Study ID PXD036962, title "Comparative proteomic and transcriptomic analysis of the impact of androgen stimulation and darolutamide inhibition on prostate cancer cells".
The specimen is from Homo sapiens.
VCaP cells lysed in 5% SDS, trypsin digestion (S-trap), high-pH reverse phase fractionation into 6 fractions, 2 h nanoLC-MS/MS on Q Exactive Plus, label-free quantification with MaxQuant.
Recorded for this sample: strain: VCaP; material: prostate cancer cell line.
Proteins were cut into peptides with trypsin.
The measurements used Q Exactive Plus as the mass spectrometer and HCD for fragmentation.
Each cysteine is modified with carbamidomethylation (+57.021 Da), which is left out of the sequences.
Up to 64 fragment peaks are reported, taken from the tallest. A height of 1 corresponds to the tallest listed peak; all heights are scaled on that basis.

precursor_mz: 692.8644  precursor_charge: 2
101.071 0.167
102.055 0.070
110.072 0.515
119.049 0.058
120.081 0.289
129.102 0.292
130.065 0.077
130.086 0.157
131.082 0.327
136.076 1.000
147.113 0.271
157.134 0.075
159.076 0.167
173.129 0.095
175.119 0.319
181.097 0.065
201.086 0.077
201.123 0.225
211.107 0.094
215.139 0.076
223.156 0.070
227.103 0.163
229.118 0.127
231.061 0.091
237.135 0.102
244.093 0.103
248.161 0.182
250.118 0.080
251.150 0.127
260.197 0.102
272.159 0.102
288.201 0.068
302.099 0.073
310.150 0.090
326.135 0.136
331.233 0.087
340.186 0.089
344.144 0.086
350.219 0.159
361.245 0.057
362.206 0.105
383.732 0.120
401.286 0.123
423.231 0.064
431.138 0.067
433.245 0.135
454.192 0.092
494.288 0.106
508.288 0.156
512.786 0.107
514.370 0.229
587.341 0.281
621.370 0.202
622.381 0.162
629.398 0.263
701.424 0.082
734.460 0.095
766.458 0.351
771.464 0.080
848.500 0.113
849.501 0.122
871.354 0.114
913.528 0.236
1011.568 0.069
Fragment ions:
175.119	y1 +R
288.201	y2 +I
401.286	y3 +L
514.370	y4 +I
629.398	y5 +D
766.458	y6 +H
383.732	y6^2+
913.528	y7 +F
229.118	b2 +[Formyl]-LS
344.144	b3 +D
871.354	b7
512.786	y8-NH3^2+
211.107	b2-H2O
326.135	b3-H2O
454.192	b4-H2O
201.123	a2
101.071	Q immonium
110.072	H immonium
120.081	F immonium
Sequence: [Formyl]-LSDQFHDILIR
Confidence: leaning, 75%
Runners-up: LS[Formyl]DQFHDILIR (doubtful, 10%)
Source protein: Programmed cell death protein 6 (PDCD6, O75340); Location: 126-136